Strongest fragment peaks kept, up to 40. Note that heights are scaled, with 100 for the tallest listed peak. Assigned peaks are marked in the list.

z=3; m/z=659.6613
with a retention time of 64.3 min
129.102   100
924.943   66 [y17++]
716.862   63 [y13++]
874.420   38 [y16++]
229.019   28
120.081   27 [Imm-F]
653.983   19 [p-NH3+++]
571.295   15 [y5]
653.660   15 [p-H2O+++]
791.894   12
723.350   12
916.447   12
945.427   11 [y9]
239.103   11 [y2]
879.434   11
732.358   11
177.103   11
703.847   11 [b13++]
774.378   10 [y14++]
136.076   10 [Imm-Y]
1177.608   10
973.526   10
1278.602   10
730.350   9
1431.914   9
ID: KTAEN(deam)FRALSTGEKGFGY
Match probability: 0.90
Close rivals: nothing close
Chemical formula: C88H133N23O29
Monoisotopic mass: 1975.9640 Da
Error: -1.0 ppm
Explained intensity: 55%
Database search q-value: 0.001
From protein: Peptidyl-prolyl cis-trans isomerase A (PPIA, P62937)
Residues: 31-48
Organism: Homo sapiens
Precursor neutral mass: 1975.962 Da

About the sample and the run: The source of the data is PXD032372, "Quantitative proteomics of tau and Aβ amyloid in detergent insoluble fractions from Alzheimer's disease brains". Species of origin: Homo sapiens. Recorded for this sample: material: frontal cortex; clinical group: Alzheimer's disease. Enzymatic digestion was performed using Lys-N. The measurements used Orbitrap Eclipse as the mass spectrometer and HCD for fragmentation.